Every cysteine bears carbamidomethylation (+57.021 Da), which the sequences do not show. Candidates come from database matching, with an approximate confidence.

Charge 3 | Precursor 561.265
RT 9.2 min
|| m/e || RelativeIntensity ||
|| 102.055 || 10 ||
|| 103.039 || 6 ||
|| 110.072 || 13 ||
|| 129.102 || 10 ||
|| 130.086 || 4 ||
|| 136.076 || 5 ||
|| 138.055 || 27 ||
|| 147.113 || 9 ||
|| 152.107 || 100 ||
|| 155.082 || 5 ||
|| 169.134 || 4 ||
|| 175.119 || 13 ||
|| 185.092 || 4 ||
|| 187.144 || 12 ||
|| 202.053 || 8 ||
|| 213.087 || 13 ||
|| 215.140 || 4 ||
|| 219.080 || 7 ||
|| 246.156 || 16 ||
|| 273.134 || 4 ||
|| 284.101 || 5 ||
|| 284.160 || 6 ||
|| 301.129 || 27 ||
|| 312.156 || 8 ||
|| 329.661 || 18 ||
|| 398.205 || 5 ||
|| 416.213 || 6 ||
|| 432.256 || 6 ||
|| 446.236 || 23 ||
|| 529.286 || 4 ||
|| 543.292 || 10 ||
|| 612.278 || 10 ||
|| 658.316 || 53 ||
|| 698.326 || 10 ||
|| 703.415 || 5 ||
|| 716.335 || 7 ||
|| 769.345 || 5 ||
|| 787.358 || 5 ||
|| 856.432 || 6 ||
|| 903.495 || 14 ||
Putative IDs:
  YHPDVSK(cr)EPDAEAR | firm
Molecular formula: C73H108N20O26; Monoisotopic mass: 1680.7744 Da; Share of listed intensity explained: 42%; Bond coverage: 7 of 13; Protein match: Curved DNA-binding protein (cbpA, Q7AFV7); Residues: 32-45; Neutral mass: 1680.773 Da; Order not shown by the fragments: Y1-H2, P3-V5, S6-K7, P9-D10, A11-E12
Explained peaks: 102.055 (E immonium); 110.072 (H immonium); 136.076 (Y immonium); 175.119 (y1); 246.156 (y2); 273.134 (a2); 301.129 (b2); 312.156 (int. PDV); 329.661 (y6^2+); 446.236 (y4); 612.278 (b5); 658.316 (y6); 769.345 (y7-H2O); 787.358 (y7)

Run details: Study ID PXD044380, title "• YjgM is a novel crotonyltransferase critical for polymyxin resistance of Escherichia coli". Species of origin: Escherichia coli. Sample details: material: whole-cell protein; genotype: wild type; extract: crotonyl-lysine peptide enrichment. The protein sample was treated with trypsin for digestion. Data were collected with HCD fragmentation on Q Exactive.